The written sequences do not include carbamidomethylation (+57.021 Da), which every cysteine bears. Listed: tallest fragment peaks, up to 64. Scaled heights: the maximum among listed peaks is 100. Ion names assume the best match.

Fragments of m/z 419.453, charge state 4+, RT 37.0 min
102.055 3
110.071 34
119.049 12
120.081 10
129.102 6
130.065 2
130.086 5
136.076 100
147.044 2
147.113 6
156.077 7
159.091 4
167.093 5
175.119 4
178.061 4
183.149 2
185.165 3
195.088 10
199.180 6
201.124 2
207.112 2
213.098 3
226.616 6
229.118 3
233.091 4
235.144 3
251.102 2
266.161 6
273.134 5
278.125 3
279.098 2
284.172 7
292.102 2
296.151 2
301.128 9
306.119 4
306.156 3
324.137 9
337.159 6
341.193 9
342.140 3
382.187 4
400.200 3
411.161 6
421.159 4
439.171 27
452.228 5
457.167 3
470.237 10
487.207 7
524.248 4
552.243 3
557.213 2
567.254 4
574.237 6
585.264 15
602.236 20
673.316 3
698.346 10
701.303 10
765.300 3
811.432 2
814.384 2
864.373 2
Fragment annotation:
- 147.113: y1
- 284.172: y2
- 341.193: y3
- 470.237: y4
- 585.264: y5
- 698.346: y6
- 811.432: y7
- 279.098: b2
- 602.236: b4
- 765.300: b5
- 864.373: b6
- 129.102: y1-H2O
- 130.086: y1-NH3
- 266.161: y2-H2O
- 452.228: y4-H2O
- 226.616: y4-H2O++
- 567.254: y5-H2O
- 251.102: a2
- 574.237: a4
- 167.093: GH-CO internal
- 195.088: GH internal
- 201.124: LD-CO internal
- 229.118: LD internal
- 273.134: HY-CO internal
- 301.128: HY internal
- 400.200: HYV internal
- 439.171: DWH internal
- 487.207: WHY internal
- 102.055: imm(E)
- 110.071: imm(H)
- 136.076: imm(Y)
- 159.091: imm(W)
Matches:
* YDWHYVILDEGHK	near certain
Cleavages seen: 10 of 12

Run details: The sample: run type: standard. Fragmentation mode: HCD. The peptides are synthetic standards.